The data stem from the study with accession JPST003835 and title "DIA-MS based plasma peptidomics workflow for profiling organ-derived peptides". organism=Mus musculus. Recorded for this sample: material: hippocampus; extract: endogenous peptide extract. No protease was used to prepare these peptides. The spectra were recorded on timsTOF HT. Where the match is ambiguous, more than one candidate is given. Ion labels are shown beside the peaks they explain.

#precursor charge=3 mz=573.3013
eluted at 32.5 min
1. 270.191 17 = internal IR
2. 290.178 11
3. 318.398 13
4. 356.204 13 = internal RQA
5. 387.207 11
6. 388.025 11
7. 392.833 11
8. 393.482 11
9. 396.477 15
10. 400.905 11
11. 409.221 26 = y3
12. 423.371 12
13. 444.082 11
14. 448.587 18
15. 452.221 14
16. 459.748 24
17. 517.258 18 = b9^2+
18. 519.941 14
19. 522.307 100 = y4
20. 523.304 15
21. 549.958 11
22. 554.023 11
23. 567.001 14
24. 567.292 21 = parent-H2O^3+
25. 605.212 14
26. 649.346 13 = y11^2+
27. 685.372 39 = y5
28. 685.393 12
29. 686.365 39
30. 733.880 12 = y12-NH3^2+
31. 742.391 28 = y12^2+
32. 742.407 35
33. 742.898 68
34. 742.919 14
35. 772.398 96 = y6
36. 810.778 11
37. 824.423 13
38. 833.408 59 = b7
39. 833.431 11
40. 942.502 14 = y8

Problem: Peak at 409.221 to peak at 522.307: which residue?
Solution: A residue mass of 113.084, that of leucine or isoleucine (L/I), matches the observed gap of 113.086.

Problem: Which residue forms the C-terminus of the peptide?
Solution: Serine, written S.

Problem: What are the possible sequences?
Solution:
1. AYWRQAGLSYIRFS (prob. 99%)

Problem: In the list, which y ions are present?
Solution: y3, y4, y5, y6, y8, y11 and y12.

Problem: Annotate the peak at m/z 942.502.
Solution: The signal at m/z 942.502 corresponds to y8, namely the last 8 residues (GLSYIRFS), charge 1+.

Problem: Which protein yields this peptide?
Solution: ATP synthase F(1) complex subunit epsilon, mitochondrial (Atp5f1e, P56382), residues 3 to 16.